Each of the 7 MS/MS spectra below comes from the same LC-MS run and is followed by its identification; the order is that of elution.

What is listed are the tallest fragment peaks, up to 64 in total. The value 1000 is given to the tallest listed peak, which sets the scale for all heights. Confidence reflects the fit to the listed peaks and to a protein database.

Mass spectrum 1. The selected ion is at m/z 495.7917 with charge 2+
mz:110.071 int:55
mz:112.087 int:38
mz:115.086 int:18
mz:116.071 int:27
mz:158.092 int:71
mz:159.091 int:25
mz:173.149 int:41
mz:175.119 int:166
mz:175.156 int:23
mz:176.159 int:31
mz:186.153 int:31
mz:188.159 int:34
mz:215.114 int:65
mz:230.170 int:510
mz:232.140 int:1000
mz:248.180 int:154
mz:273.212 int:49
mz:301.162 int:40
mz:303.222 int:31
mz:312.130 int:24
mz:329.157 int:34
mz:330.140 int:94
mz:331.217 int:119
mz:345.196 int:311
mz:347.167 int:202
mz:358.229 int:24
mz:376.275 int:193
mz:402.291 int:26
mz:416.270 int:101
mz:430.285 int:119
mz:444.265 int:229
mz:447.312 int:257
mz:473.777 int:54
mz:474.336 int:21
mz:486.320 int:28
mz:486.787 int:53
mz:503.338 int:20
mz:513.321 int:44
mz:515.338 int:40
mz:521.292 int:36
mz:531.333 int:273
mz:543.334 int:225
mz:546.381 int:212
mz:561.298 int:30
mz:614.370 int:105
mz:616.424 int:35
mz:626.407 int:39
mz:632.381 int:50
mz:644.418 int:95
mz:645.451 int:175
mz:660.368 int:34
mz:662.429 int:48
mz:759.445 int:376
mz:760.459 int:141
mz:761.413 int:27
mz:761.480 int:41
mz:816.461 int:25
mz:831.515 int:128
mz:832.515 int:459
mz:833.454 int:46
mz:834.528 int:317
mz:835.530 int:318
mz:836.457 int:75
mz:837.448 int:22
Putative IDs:
1. [TMT6plex]-TVTIN[Deamidated]GR | 99%
Precursor error: -2.0 ppm
Backbone bonds with an ion: 6 of 6
Source protein: Argininosuccinate synthase (CTHT_0016030, G0S254)
Measured neutral mass: 989.569 Da
Ion assignments: Imm-R-NH3 = 112.09, y1-NH3 = 158.09, y1 = 175.12, y2-NH3 = 215.11, intact tag = 230.17, y2 = 232.14, a1 = 303.22, y3-H2O = 329.16, y3-NH3 = 330.14, b1 = 331.22, y3 = 347.17, a2 = 402.29, b2 = 430.29, parent-H2O²⁺ = 486.79, a3 = 503.34, b3-H2O = 513.32, b3 = 531.33, y5 = 561.30, a4 = 616.42, b4-H2O = 626.41, b4 = 644.42, y6 = 660.37, b5 = 759.45, b6 = 816.46

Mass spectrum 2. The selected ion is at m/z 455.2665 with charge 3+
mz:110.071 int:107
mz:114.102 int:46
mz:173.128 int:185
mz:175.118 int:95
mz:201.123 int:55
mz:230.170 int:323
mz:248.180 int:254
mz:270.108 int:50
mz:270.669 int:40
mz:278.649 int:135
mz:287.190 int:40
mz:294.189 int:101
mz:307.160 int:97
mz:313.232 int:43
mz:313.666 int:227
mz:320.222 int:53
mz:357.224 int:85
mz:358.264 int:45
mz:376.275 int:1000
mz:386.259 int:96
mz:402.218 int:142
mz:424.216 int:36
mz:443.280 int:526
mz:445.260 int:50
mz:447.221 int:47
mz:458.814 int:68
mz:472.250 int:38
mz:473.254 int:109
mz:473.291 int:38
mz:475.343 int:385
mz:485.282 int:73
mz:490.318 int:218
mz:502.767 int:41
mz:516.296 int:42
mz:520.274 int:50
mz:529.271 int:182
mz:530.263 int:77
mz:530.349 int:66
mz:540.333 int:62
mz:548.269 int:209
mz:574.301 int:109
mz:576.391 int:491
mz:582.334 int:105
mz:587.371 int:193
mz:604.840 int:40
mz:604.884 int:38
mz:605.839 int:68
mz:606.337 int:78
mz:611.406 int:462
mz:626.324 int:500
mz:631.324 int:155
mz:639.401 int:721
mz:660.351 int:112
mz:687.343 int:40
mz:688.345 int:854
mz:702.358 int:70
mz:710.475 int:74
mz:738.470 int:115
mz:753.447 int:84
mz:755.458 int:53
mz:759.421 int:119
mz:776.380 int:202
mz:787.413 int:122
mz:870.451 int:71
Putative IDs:
1. [TMT6plex]-GDATGGVTVK[TMT6plex] isolated at M+1 | 90%
Backbone bonds with an ion: 9 of 9
Source protein: DUF7053 domain-containing protein (CTHT_0031450, G0S4L7)
Measured neutral mass: 1362.778 Da (M+1 peak)
Ion assignments: intact tag = 230.17, b1 = 287.19, y1-H2O = 358.26, y1 = 376.28, b2 = 402.22, a3 = 445.26, b3 = 473.25, y2 = 475.34, b4 = 574.30, y3 = 576.39, b5 = 631.32, a6 = 660.35, b6 = 688.35, a7 = 759.42, b7 = 787.41, b8-H2O = 870.45

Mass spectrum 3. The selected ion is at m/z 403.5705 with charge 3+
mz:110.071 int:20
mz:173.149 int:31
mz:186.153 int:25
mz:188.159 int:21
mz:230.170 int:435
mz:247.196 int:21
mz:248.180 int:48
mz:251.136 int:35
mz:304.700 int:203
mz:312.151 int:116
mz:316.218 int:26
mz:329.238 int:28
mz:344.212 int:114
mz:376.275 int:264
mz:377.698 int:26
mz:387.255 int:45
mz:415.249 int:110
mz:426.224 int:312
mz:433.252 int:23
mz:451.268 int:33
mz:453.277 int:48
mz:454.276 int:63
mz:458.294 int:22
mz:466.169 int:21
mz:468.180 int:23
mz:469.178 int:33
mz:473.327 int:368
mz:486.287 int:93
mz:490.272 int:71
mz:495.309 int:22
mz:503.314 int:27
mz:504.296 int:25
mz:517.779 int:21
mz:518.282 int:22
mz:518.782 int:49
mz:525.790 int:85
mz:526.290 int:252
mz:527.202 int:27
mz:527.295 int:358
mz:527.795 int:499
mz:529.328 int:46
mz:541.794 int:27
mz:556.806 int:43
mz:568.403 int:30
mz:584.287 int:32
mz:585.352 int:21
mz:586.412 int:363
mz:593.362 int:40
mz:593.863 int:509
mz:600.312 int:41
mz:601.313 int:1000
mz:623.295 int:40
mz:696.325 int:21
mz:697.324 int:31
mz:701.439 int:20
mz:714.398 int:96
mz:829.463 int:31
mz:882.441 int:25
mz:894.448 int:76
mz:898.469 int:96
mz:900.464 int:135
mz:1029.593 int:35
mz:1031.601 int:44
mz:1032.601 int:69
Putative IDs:
1. [TMT6plex]-NAADLPK[TMT6plex] with a sodium ion in place of a proton (+21.982 Da); the site is not settled | 90%
Source protein: Elongation factor 2 (CTHT_0033570, G0S5T7)
Measured neutral mass: 1207.690 Da
Ion assignments: intact tag = 230.17, a1 = 316.22, b1 = 344.21, y1 = 376.28, a2 = 387.26, b2 = 415.25, y6²⁺ = 433.25, a3 = 458.29, y2 = 473.33, b3 = 486.29, y3-H2O = 568.40, y3 = 586.41, b4 = 623.30

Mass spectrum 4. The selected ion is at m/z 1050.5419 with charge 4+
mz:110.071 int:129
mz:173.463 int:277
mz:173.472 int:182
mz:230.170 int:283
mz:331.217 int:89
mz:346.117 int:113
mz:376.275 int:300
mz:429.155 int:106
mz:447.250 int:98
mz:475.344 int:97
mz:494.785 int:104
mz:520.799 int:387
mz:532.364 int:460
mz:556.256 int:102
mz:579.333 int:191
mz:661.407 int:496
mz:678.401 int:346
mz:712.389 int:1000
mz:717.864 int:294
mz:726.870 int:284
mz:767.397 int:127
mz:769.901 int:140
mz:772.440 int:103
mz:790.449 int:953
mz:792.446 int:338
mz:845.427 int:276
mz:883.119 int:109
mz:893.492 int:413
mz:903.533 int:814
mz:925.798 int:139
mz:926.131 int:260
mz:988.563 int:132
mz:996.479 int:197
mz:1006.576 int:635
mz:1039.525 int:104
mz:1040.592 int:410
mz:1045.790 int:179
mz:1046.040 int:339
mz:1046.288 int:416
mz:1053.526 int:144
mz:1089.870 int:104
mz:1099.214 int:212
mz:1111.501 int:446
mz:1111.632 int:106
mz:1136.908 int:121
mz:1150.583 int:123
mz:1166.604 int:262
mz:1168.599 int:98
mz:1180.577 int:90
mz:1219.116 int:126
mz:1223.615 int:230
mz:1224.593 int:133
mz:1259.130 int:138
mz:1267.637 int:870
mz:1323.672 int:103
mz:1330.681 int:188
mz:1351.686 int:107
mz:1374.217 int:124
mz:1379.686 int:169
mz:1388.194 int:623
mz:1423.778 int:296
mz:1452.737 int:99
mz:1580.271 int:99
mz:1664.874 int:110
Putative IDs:
1. [TMT6plex]-TTFVNTLC[Carbamidomethyl]GQTVLPHK[TMT6plex]EC[Carbamidomethyl]DDPNTAHLEEGVK[TMT6plex] isolated at M+1 | 99%
Backbone bonds with an ion: 23 of 30
Source protein: Septin-type G domain-containing protein (CTHT_0011000, G0S0R8)
Measured neutral mass: 4198.138 Da (M+1 peak)
Ion assignments: Imm-H = 110.07, intact tag = 230.17, b1 = 331.22, int. C[Carbamidomethyl]GQ = 346.12, y1 = 376.28, y2 = 475.34, y7²⁺ = 520.80, y3 = 532.36, b3 = 579.33, y4 = 661.41, b4 = 678.40, y11²⁺ = 712.39, y16³⁺ = 767.40, y12²⁺ = 769.90, y5-H2O = 772.44, y5 = 790.45, b5 = 792.45, y18³⁺ = 845.43, y19³⁺ = 883.12, b6 = 893.49, y6 = 903.53, b20³⁺ = 925.80, b20³⁺ iso1 = 926.13, b7-H2O = 988.56, int. PHK[TMT6plex]EC[Carbamidomethyl]D = 996.48, b7 = 1006.58, y7 = 1040.59, parent-H2O⁴⁺ = 1045.79, parent-NH3⁴⁺ = 1046.04, parent-NH3⁴⁺ iso1 = 1046.29, b24³⁺ = 1053.53, b25³⁺ = 1099.21, y8 = 1111.63, b26³⁺ = 1136.91, y16²⁺ = 1150.58, b8 = 1166.60, y17²⁺ = 1219.12, y18-NH3²⁺ = 1259.13, y18²⁺ = 1267.64, b19²⁺ = 1330.68, b10 = 1351.69, b20-NH3²⁺ = 1379.69, b20²⁺ = 1388.19, y11 = 1423.78, b11 = 1452.74, b13 = 1664.87

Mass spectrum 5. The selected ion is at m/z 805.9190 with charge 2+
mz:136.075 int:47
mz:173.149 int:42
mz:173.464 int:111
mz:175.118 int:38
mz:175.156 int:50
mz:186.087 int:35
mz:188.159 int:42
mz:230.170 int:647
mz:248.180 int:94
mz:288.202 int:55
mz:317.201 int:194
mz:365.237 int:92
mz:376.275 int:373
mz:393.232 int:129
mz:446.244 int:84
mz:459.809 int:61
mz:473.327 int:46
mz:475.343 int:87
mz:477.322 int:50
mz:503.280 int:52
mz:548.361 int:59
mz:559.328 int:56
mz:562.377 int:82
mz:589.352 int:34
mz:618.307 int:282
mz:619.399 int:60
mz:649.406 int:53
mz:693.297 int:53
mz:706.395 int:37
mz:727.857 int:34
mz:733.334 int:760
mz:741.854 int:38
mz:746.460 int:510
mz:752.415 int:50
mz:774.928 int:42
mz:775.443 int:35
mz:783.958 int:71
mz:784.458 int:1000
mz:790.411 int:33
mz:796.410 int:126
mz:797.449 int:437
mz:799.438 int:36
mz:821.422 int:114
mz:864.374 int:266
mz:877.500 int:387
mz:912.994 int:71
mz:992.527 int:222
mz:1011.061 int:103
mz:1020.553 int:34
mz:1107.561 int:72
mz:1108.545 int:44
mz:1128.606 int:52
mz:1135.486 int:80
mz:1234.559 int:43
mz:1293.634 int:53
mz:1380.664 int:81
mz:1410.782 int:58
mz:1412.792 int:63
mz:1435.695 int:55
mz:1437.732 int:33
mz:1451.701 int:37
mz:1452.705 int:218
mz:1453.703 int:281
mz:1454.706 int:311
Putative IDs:
1. [TMT6plex]-SWDDMPSSVK[TMT6plex] isolated at M+1 | 99%
Backbone bonds with an ion: 9 of 9
Source protein: Modin (CTHT_0021150, G0S8B5)
Measured neutral mass: 1609.823 Da (M+1 peak)
Ion assignments: intact tag = 230.17, b1 = 317.20, y1 = 376.28, y2 = 475.34, b2 = 503.28, y3 = 562.38, b3 = 618.31, y4 = 649.41, b4 = 733.33, y5 = 746.46, parent-H2O²⁺ = 796.41, b5 = 864.37, y6 = 877.50, y7 = 992.53, y8 = 1107.56, b8 = 1135.49, b9 = 1234.56, y9 = 1293.63

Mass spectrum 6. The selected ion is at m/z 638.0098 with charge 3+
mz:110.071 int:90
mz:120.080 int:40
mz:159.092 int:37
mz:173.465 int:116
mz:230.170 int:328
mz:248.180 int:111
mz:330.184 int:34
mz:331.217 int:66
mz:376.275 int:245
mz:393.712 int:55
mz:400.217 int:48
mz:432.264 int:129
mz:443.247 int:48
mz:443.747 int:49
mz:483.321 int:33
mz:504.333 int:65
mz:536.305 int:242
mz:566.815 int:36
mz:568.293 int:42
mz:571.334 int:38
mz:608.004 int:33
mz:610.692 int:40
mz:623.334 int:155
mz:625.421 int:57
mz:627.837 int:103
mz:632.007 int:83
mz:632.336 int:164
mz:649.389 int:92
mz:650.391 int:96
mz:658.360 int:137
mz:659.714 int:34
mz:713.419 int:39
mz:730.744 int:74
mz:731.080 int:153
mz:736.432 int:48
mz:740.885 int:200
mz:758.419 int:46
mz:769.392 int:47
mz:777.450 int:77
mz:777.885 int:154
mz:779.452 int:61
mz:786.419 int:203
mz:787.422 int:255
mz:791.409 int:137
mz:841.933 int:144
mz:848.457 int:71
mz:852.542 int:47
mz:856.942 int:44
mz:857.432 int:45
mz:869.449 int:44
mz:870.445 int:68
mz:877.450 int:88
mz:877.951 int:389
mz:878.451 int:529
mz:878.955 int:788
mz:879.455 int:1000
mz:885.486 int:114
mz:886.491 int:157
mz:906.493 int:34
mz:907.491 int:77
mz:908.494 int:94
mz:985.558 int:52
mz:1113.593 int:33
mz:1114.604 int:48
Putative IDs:
1. [TMT6plex]-TTPEQVVEQIC[Carbamidomethyl]K[TMT6plex] + a sodium ion in place of a proton (+21.982 Da) (site open) | 90%
Source protein: 40S ribosomal protein S13-like protein (CTHT_0003530, G0RZM9)
Measured neutral mass: 1911.008 Da
Ion assignments: intact tag = 230.17, b1 = 331.22, y1 = 376.28, b2 = 432.26, y2 = 536.31, y8²⁺ = 627.84, parent-H2O³⁺ = 632.01, parent-NH3³⁺ = 632.34, y3 = 649.39, b4 = 658.36, y10²⁺ = 740.89, a5 = 758.42, b5-NH3 = 769.39, y4 = 777.45, b5 = 786.42, y11²⁺ = 791.41, b6 = 885.49

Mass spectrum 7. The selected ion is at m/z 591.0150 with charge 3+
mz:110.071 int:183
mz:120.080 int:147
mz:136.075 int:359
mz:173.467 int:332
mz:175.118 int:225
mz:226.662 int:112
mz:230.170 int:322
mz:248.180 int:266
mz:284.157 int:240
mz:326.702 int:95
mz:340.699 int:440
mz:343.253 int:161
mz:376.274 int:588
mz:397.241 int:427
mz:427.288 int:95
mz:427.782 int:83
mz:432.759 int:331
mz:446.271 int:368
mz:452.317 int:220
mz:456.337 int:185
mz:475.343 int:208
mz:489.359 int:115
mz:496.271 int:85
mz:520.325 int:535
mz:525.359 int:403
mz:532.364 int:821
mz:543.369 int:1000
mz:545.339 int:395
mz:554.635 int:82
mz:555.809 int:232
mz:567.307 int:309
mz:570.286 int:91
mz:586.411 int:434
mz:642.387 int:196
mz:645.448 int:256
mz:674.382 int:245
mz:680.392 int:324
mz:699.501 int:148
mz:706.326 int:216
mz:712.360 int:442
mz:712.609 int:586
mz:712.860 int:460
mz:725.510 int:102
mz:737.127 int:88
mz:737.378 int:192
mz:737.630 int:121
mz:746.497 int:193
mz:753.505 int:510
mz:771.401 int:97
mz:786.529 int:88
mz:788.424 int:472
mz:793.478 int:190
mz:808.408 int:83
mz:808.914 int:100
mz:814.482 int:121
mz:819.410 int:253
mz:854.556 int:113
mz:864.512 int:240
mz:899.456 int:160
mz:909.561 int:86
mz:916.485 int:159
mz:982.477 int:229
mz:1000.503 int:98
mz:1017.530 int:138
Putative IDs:
1. [TMT6plex]-ILSPLTQNEVGTIR isolated at M+1 | 99%
Backbone bonds with an ion: 10 of 13
Source protein: Fumarylacetoacetase-like C-terminal domain-containing protein (CTHT_0034080, G0S640)
Measured neutral mass: 1770.023 Da (M+1 peak)
Ion assignments: y1 = 175.12, intact tag = 230.17, b1 = 343.25, y4 = 446.27, b2 = 456.34, b3-H2O = 525.36, b3 = 543.37, y5 = 545.34, y6 = 674.38, a5 = 725.51, b5 = 753.51, y7-NH3 = 771.40, y7 = 788.42, b6 = 854.56, y8-NH3 = 899.46, y8 = 916.49, y9-NH3 = 1000.50, y9 = 1017.53

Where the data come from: Sample from Thermochaetoides thermophila. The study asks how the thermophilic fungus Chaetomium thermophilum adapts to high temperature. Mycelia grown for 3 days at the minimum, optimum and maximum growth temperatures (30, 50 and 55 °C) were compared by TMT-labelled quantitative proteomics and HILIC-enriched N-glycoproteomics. Recorded for this sample: strain: CGMCC 3.17990; material: mycelium; medium: CCM medium; time: 3 days growth; temperature: 30, 50 and 55 °C mixed in one TMT set; fraction: 18. The peptides come from proteins digested with trypsin. Fragmentation was carried out by HCD, with Q Exactive Plus as the instrument.